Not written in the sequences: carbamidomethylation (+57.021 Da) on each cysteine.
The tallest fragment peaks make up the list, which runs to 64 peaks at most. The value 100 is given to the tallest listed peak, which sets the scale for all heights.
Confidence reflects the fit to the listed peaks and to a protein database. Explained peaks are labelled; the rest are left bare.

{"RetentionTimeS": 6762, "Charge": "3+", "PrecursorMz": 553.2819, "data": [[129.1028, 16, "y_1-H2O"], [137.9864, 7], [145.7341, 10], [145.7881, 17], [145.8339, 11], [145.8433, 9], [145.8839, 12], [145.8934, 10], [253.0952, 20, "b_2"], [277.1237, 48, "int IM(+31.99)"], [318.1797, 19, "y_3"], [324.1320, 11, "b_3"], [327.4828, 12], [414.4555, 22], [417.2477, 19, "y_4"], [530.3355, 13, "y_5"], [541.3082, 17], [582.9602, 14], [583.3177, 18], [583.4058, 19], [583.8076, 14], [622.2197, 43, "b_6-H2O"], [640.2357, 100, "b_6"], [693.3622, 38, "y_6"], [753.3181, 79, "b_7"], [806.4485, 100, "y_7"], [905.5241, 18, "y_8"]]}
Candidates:
1) DHADSNIVIM(+31.99)LVGNK (prob. 0.90)
Elemental formula: C69H116N20O25S | Calculated monoisotopic mass: 1656.8141 Da | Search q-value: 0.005

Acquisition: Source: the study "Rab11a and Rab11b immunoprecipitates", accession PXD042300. The specimen is from Homo sapiens. The sample: strain: HEK293T; material: cell lysate immunoprecipitate; genotype: transient overexpression of 3xFLAG-RAB11B; treatment: pull-down bait: FLAG-RAB11B; extract: anti-FLAG M2 immunoprecipitate, SDS-PAGE in-gel trypsin digest. The proteins were cleaved with trypsin. Spectra were acquired by HCD fragmentation; the instrument was Q Exactive HF.